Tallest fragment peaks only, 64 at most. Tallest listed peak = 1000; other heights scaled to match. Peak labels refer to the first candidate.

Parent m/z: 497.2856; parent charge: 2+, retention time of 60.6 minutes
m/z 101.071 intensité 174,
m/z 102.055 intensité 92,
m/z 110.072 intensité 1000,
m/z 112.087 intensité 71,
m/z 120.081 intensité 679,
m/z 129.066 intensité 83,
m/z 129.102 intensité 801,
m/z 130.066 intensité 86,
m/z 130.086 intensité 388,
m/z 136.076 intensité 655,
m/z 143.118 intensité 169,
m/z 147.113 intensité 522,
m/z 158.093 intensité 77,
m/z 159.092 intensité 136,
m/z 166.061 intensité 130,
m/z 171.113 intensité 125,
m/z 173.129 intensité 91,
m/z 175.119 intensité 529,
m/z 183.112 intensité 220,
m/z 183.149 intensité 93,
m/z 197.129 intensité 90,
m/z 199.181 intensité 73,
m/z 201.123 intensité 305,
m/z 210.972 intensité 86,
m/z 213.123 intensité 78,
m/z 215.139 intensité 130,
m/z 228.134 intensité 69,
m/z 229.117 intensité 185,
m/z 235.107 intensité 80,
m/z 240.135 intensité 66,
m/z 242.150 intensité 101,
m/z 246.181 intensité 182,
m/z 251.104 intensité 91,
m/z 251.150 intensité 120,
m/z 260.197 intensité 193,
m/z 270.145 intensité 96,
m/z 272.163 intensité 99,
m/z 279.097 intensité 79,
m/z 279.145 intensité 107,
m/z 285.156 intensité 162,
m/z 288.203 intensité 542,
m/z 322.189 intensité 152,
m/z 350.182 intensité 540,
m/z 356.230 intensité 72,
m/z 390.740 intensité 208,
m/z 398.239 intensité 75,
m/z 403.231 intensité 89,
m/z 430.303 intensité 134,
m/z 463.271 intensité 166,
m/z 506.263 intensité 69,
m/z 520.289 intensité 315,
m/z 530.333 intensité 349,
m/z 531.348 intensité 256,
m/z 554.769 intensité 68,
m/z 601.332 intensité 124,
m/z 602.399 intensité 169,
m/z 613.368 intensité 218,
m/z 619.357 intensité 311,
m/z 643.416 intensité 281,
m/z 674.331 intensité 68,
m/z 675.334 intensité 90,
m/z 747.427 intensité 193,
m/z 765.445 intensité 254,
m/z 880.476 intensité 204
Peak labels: y1-H2O at 129.102 | immonium Y at 136.076 | y1 at 147.113 | y1-NH3 at 130.086 | a2 at 201.123 | y5 at 531.348 | y7 at 765.445 | y8 at 880.476 | y7-H2O at 747.427 | y2 at 260.197 | b2 at 229.117 | y6 at 602.399 | y4 at 430.303 | TGL internal at 272.163
Candidate peptides:
1) LDYATGLLK (0.99)
Mods: none; Theoretical neutral mass: 992.5542 Da; Intensity explained: 32%; Cleavages seen: 7 of 8; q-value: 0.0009; From protein: Plexin-A3 (PLXNA3, P51805); Protein's organism: Homo sapiens; Observed mass: 992.557 Da

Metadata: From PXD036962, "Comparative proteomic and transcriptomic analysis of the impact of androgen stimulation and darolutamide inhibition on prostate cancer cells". Biological source: Homo sapiens. Conditions of this sample: strain: VCaP; material: prostate cancer cell line. Proteins were digested with trypsin. Fragmentation: HCD; instrument: Q Exactive Plus.